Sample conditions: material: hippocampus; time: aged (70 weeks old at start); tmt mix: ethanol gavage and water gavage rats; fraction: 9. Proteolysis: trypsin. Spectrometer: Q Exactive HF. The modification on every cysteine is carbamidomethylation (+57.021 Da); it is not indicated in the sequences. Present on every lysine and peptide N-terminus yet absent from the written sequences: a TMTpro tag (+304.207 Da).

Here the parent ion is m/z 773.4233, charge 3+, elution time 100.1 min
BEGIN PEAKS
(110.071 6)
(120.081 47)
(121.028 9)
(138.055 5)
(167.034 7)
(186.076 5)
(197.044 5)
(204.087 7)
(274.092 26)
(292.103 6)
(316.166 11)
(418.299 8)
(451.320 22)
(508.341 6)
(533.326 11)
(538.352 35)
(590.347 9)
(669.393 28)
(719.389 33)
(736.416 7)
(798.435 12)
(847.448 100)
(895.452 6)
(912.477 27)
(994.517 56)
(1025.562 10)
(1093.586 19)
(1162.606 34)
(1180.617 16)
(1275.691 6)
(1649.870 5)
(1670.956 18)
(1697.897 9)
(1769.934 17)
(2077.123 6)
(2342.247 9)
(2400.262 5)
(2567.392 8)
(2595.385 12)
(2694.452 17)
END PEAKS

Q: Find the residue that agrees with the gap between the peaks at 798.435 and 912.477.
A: Observed 114.042, residue mass 114.043, matched to asparagine (N).

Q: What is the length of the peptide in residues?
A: 15 residues.

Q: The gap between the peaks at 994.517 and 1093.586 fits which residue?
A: Between the peaks lies a gap of 99.069, matching valine (V), for which the residue mass is 99.068.

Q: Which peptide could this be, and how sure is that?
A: {"LDGEQFVSLLNEMSK": "very high, 99%"}

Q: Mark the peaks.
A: 451.320 [y1] | 538.352 [y2] | 669.393 [y3] | 798.435 [y4] | 912.477 [y5] | 1025.562 [y6] | 736.416 [y10^2] | 418.299 [b1] | 533.326 [b2] | 590.347 [b3] | 719.389 [b4] | 847.448 [b5] | 994.517 [b6] | 1093.586 [b7] | 1180.617 [b8] | 1649.870 [b12] | 895.452 [y5-17] | 1162.606 [b8-18] | 1275.691 [b9-18] | 120.081 [imm(F)]

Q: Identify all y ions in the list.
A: y1, y2, y3, y4, y5, y6 and y10.